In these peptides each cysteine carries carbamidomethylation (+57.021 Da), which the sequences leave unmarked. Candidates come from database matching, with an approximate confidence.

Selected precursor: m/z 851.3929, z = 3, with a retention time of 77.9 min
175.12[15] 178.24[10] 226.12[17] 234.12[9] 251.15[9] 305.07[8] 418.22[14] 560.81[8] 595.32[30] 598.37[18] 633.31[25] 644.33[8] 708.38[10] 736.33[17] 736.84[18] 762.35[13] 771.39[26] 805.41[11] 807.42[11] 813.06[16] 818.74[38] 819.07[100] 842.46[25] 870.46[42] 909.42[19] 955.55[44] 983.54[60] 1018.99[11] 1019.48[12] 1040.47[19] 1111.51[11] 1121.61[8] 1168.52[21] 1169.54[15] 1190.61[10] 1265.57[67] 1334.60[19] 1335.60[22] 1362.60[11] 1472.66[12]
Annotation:
y1	175.12
internal PAG	226.12
a2	234.12
internal LH	251.15
internal HS(+79.97)	305.07
b3	418.22
b11^2+	560.81
b12-H3PO4^2+	595.32
y5	633.31
y13-H3PO4^2+	736.33
y13-H3PO4^2+ isotope	736.84
y6	762.35
b8	771.39
precursor-H3PO4^3+	818.74
precursor-H3PO4^3+ isotope	819.07
a9	842.46
b9	870.46
y7	909.42
a10	955.55
b10	983.54
y20-H3PO4^2+	1018.99
y8	1040.47
y9	1111.51
y10	1168.52
y11	1265.57
y12-H3PO4	1334.60
y12-H3PO4 isotope	1335.60
Sequence: NFRPAGGAVLHS(+79.97)PGAMFEWGSQR
P(correct): 0.99
Modified residues: phosphorylation on S12
Bonds covered: 13 of 22
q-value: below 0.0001
Protein match: Protein rogdi homolog (Rogdi, Q3TDK6)
Position in protein: 216-238
Precursor neutral mass: 2551.157 Da

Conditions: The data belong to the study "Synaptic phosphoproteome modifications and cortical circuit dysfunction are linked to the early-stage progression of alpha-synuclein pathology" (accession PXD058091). The analysed material came from Mus musculus. Recorded for this sample: strain: C57; material: sensorimotor cortex homogenate; treatment: monomeric alpha-synuclein (control); time: 3 months post-injection; extract: phosphopeptide enrichment (PolyMAC). Protease for the digest: trypsin. MS instrument: Orbitrap Fusion Lumos | fragmentation: HCD.